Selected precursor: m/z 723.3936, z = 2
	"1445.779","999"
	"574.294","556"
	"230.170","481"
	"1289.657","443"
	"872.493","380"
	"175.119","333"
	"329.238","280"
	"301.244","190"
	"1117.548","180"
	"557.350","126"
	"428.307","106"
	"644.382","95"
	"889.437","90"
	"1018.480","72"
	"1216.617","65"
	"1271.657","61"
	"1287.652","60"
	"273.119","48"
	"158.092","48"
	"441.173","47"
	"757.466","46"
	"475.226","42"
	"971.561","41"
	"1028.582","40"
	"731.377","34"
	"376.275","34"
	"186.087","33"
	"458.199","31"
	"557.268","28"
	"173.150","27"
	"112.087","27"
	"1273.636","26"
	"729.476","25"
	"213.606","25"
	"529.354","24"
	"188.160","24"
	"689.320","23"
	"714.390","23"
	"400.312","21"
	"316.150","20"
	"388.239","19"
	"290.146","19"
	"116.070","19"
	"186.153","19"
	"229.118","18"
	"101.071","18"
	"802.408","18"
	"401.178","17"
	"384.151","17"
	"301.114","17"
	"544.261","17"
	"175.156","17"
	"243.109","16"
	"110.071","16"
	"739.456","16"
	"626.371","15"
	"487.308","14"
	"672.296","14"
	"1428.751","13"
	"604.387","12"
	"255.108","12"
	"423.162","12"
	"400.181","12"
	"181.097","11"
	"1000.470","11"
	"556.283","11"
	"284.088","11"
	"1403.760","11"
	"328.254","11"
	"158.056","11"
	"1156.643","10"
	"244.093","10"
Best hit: [TMT6plex]-VVESLDVGQDR
Confidence in the match: 99%
Monoisotopic mass: 1444.7725 Da; Matched intensity: 82%; Cleavages seen: 10 of 10; Source protein: Collagen alpha-3(VI) chain (COL6A3, P12111); Position in protein: 1054-1064; Organism: Homo sapiens; Order taken from the database: none
Interpreted peaks: 175.119 (y1), 290.146 (y2), 475.226 (y4), 574.294 (y5), 689.320 (y6), 802.408 (y7), 889.437 (y8), 1018.480 (y9), 1117.548 (y10), 329.238 (b1), 428.307 (b2), 557.350 (b3), 644.382 (b4), 757.466 (b5), 872.493 (b6), 971.561 (b7), 1028.582 (b8), 1156.643 (b9), 1271.657 (b10), 158.092 (y1-NH3), 273.119 (y2-NH3), 401.178 (y3-NH3), 458.199 (y4-NH3), 556.283 (y5-H2O), 557.268 (y5-NH3), 672.296 (y6-NH3), 1000.470 (y9-H2O), 626.371 (b4-H2O), 739.456 (b5-H2O), 301.244 (a1), 400.312 (a2), 529.354 (a3), 729.476 (a5), 714.390 (precursor-H2O^2), 1445.779 (precursor), 186.087 (int(GQ)), 229.118 (int(VE)), 244.093 (int(QD)), 301.114 (int(GQD)), 316.150 (int(VES)), 400.181 (int(DVGQ)), 101.071 (immonium Q), 112.087 (immonium R-NH3), 230.170 (intact tag)

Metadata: Sample origin: Homo sapiens. Experimental condition: material: esophageal biopsy; multiplexed: Barrett's esophagus, paired adjacent normal and non-Barrett's control biopsies. Enzymatic digestion was performed using trypsin. Mass spectrometer used: Q Exactive HF-X. Charge deconvolution was applied to those fragments whose charge was readable.